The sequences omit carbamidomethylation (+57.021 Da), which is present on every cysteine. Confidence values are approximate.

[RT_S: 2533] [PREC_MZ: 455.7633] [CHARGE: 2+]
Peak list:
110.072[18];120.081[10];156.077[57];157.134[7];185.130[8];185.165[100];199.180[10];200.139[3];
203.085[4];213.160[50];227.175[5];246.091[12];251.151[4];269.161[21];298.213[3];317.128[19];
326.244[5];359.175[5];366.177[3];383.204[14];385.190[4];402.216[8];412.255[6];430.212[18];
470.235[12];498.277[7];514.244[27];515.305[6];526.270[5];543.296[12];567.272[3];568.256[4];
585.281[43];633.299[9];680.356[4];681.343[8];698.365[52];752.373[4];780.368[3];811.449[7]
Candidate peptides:
  VLLAMNLH (99%)
Mods: none; Precursor mass error: +1.6 ppm; Source protein: Protein Wnt-16 (WNT16, Q9UBV4); Neutral mass: 909.512 Da; Order not fixed by the main ion series: none
Matched peaks: 110.072 [Imm-H]; 156.077 [y1]; 157.134 [int(LA-CO)]; 185.130 [int(LA)]; 185.165 [a2]; 199.180 [int(LL-CO)]; 203.085 [int(AM)]; 213.160 [b2]; 227.175 [int(LL)]; 246.091 [int(MN)]; 251.151 [y2-H2O]; 269.161 [y2]; 298.213 [int(LLA)]; 317.128 [int(AMN)]; 326.244 [b3]; 359.175 [int(MNL)]; 366.177 [y3-NH3]; 383.204 [y3]; 430.212 [int(LAMN)]; 514.244 [y4]; 568.256 [y5-NH3]; 585.281 [y5]; 681.343 [y6-NH3]; 698.365 [y6]; 811.449 [y7]

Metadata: Source species: Homo sapiens. The fragments were produced by HCD.